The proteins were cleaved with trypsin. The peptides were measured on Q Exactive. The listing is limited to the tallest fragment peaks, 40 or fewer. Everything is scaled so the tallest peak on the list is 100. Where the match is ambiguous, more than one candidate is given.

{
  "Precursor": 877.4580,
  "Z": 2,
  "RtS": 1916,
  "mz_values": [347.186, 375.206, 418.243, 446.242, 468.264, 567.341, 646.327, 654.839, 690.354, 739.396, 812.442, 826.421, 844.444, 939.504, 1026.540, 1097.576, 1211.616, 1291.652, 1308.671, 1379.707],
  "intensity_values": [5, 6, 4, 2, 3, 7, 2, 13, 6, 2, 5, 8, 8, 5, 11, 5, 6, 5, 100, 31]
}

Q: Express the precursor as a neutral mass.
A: 1752.901 Da; that is (m/z − 1.00728) times 2.

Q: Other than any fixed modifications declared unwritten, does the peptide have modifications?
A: No reportable modification.

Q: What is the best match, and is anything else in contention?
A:
1. GAFVAPNASLSGDVHVGR [99%]

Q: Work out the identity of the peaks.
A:
| m/z | ion |
|---|---|
| 375.206 | b4 |
| 446.242 | b5 |
| 468.264 | y4 |
| 567.341 | y5 |
| 646.327 | y13-NH3++ |
| 654.839 | y13++ |
| 690.354 | y14++ |
| 739.396 | y7 |
| 826.421 | y8 |
| 939.504 | y9 |
| 1026.540 | y10 |
| 1097.576 | y11 |
| 1211.616 | y12 |
| 1291.652 | y13-NH3 |
| 1308.671 | y13 |
| 1379.707 | y14 |

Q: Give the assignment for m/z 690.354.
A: The peak at m/z 690.354 is y14++: the last 14 residues (APNASLSGDVHVGR), charge 2+.

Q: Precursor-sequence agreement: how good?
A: Calculated m/z: 877.4526; error: +6.1 ppm.